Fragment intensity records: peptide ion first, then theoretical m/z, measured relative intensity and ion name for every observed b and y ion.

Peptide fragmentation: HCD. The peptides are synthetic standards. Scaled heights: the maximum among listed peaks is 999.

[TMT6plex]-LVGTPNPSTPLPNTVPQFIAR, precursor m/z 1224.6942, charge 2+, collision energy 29
175.119	100	y1
246.156	60	y2
343.254	350	b1
359.240	30	y3
442.323	360	b2
499.344	180	b3
506.309	30	y4
600.392	999	b4
731.420	639	y6
811.488	440	b6
819.454	50	y15^2
830.488	80	y7
908.540	30	b7
925.002	150	y17^2
931.536	40	y8
975.526	30	y18^2
995.572	120	b8
1045.579	20	y9
1053.571	50	y20^2
1096.620	380	b9
1142.632	420	y10
1306.757	250	b11
1352.769	589	y12
1453.816	130	y13
1517.853	30	b13
1540.848	50	y14
1618.900	30	b14
1637.901	400	y15
1717.969	210	b15
1751.944	60	y16
1848.997	649	y17

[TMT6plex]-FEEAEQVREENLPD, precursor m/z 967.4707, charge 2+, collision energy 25
231.098	190	y2
344.182	30	y3
377.239	50	b1
506.281	70	b2
609.819	30	b8^2
635.324	80	b3
674.341	40	b9^2
706.361	40	b4
738.862	120	b10^2
795.883	230	b11^2
835.404	60	b5
852.426	999	b12^2
872.411	40	y7
900.952	160	b13^2
963.462	50	b6
971.479	30	y8
1062.531	50	b7
1099.538	50	y9
1228.580	20	y10
1299.618	50	y11
1428.660	30	y12
1557.703	40	y13
1703.844	40	b12

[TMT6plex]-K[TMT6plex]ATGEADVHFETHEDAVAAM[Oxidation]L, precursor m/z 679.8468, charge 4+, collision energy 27
132.102	60	y1
279.137	500	y2
294.218	10	b1^2
350.174	130	y3
380.260	10	b3^2
421.212	70	y4
456.594	70	b9^3
473.292	20	b5^2
505.617	30	b10^3
548.631	50	b11^3
566.324	549	b7^2
615.858	120	b8^2
628.000	50	b13^3
671.014	170	b14^3
684.388	70	b9^2
709.357	380	b15^3
733.036	999	b16^3
757.922	20	b10^2
766.059	679	b17^3
789.738	709	b18^3
813.417	280	b19^3
822.443	40	b11^2
862.428	30	b20^3
872.967	20	b12^2
1063.531	10	b15^2
1099.050	20	b16^2
1131.641	10	b7

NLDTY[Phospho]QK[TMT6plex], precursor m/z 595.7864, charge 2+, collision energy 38
228.134	400	b2
343.161	140	b3
376.276	999	y1
424.709	70	y4^2
504.334	659	y2
747.364	410	y3
848.412	430	y4
963.439	579	y5

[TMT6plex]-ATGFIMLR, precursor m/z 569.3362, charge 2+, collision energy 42
175.119	889	y1
288.203	80	y2
301.207	220	b1
402.255	50	b2
419.243	100	y3
459.276	290	b3
532.328	40	y4
606.345	999	b4
679.396	30	y5
719.429	559	b5
736.417	90	y6
837.465	120	y7
850.469	200	b6

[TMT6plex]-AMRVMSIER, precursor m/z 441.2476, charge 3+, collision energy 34
175.119	999	y1
252.642	10	y4^2
294.678	380	b3^2
301.207	150	b1
304.162	110	y2
318.163	20	y5^2
344.212	40	b4^2
409.733	60	b5^2
417.246	160	y3
432.248	210	b2
445.747	40	y7^2
453.249	390	b6^2
504.278	649	y4
509.791	370	b7^2
511.268	90	y8^2
574.312	769	b8^2
635.318	400	y5
734.387	190	y6
905.490	20	b6

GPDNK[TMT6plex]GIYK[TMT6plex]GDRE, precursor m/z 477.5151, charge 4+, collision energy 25
148.060	30	y1
155.081	30	b2
270.108	60	b3
304.162	30	y2
371.208	283	b5^2
384.151	45	b4
417.238	45	y5^2
498.769	552	y6^2
508.636	149	y9^3
546.651	164	y10^3
555.311	119	y7^2
583.822	999	y8^2
584.993	358	y11^3

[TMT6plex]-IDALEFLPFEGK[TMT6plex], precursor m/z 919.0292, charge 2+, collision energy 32
343.254	160	b1
376.276	70	y1
433.297	290	y2
458.281	400	b2
529.318	190	b3
562.340	90	y3
642.402	230	b4
709.408	40	y4
771.445	380	b5
806.461	999	y5
918.513	809	b6
1031.597	509	b7
1066.613	180	y7
1195.656	130	y8
1275.719	20	b9
1308.740	70	y9
1379.777	130	y10
1404.761	50	b10
1494.804	90	y11

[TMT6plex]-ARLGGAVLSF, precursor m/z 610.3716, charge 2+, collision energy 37
166.086	559	y1
253.118	709	y2
301.207	30	b1
342.721	40	b5^2
366.202	30	y3
378.240	400	b6^2
427.774	999	b7^2
457.308	60	b2
484.316	989	b8^2
527.832	569	b9^2
627.414	10	b4
684.435	60	b5
755.473	529	b6
854.541	999	b7
919.536	30	y9
967.625	290	b8
1054.657	80	b9

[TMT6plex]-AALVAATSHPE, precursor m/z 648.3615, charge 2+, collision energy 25
148.060	30	y1
245.113	460	y2
301.207	20	b1
372.244	10	b2
382.172	90	y3
469.204	30	y4
485.328	20	b3
526.309	999	b9^2
570.252	30	y5
574.835	90	b10^2
655.434	40	b5
712.326	30	y7
726.471	60	b6
827.519	70	b7
914.551	180	b8
995.516	10	y10
1051.610	120	b9

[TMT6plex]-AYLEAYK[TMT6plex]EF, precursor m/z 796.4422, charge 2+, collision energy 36
301.207	719	b1
464.271	809	b2
577.355	500	b3
649.381	290	b7^2
652.387	440	y3
706.397	999	b4
713.903	290	b8^2
777.434	809	b5
815.450	400	y4
886.487	509	y5
940.498	400	b6
1015.530	380	y6
1128.614	300	y7
1291.677	320	y8